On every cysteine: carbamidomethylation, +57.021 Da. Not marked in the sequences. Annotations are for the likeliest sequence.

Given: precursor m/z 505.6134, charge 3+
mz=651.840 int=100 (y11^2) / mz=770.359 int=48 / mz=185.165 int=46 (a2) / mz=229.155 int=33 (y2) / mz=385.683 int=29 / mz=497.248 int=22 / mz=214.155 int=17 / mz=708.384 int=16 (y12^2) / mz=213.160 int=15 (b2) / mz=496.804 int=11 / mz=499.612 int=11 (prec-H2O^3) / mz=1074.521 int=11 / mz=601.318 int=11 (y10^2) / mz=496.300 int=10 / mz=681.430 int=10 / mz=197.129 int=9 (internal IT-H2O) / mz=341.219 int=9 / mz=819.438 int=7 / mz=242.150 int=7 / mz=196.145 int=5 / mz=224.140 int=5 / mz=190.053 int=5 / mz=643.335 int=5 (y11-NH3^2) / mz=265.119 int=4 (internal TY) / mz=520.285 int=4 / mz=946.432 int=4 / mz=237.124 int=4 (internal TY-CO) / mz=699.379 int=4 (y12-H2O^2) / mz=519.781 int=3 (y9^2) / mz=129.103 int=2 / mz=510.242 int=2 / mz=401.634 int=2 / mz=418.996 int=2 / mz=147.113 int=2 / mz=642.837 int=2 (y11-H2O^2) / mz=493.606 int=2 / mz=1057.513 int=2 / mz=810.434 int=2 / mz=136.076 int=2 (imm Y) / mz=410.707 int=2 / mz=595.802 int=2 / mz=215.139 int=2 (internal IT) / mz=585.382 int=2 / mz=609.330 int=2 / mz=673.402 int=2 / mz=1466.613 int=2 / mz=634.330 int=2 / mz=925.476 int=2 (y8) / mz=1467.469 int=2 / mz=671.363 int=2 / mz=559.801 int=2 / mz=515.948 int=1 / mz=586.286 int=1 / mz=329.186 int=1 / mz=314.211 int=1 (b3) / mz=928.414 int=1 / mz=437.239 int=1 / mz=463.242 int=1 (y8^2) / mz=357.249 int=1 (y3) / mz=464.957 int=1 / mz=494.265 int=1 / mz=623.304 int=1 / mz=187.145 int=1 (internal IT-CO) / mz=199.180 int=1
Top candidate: VITYLDHSTQKPL (0.99)
Modifications: none; Monoisotopic mass: 1513.8140 Da; Mass error: +2.9 ppm; Bond coverage: 7 of 12; Protein: Cullin-4A (CUL4A, Q13619)

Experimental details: Organism of origin: Homo sapiens. The experiment used HCD for fragmentation.